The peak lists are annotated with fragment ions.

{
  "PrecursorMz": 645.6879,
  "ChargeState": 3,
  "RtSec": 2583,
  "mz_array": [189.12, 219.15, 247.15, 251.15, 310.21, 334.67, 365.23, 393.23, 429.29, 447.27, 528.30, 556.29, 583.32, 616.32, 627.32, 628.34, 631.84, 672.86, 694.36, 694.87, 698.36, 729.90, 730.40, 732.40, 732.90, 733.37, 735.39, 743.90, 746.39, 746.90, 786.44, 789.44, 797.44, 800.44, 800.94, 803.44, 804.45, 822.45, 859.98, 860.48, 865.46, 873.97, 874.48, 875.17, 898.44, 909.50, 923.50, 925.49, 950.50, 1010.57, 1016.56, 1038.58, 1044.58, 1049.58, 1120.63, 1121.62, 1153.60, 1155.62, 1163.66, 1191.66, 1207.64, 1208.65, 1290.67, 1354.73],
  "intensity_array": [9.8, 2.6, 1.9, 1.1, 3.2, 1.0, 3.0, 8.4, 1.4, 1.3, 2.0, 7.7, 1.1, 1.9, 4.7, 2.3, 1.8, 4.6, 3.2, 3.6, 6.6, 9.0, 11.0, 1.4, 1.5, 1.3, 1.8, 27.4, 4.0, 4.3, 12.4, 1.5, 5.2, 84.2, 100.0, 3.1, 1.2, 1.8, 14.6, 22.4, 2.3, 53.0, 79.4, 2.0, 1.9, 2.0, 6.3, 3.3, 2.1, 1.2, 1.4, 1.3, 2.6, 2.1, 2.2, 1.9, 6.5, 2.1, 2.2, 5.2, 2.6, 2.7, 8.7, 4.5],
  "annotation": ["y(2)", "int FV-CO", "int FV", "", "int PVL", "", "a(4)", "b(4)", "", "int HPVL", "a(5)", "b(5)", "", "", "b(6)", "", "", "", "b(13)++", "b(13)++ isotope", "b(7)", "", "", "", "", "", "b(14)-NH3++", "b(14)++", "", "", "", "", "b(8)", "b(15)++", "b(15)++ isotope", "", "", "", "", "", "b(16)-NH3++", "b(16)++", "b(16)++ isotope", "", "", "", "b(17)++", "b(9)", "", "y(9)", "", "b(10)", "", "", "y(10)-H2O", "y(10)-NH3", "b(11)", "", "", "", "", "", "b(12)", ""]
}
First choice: AALHYAAVQLDHPVLFVA (99%)
Modified residues: none | Elemental formula: C92H139N23O23 | Monoisotopic mass: 1934.0414 Da | Error: +0.2 ppm | Explained intensity: 76% | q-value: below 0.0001 | Measured neutral mass: 1934.042 Da | Residues the ladder does not order: A1-H4

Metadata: Taxonomy: Ferrimicrobium acidiphilum DSM 19497. Experimental condition: strain: DSM 19497; material: cells. The digesting enzyme was trypsin. Data were collected with HCD fragmentation on Orbitrap Fusion.